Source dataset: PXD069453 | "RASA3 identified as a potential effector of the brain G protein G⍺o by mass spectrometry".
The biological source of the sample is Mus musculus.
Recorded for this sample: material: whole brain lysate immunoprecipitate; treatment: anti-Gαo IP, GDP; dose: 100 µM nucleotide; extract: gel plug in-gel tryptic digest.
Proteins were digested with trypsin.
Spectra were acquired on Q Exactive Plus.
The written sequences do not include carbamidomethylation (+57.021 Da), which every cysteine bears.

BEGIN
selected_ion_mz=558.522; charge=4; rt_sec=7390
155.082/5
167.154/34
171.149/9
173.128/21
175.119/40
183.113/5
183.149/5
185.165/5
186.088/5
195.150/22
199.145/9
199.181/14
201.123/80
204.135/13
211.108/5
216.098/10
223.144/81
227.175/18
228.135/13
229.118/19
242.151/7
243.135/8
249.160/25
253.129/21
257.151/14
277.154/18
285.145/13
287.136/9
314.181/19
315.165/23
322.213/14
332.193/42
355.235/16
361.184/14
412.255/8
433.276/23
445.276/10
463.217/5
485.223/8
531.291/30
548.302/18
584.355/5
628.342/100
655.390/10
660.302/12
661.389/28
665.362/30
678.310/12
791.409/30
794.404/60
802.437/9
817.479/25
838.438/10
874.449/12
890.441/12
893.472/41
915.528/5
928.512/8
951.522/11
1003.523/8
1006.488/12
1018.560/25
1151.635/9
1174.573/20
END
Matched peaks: 175.119 = y1 +R, 361.184 = y3 +AD, 531.291 = y5 +GI, 628.342 = y6 +P, 791.409 = y7 +Y, 229.118 = b2 +DL, 463.217 = b4 +YA, 678.310 = b6 +NT, 211.108 = b2-H2O, 660.302 = b6-H2O, 1174.573 = b12-H2O, 201.123 = a2, 216.098 = internal GGT, 242.151 = internal GIA, 287.136 = internal ANT, 315.165 = internal NTV
Likeliest peptide: DLYANTVLSGGTTM[Oxidation]YPGIADR, 45%; or DLYANTVLSGGTTM[Oxidation]YPGLADR, 45%
I/L variants: identical fragment masses.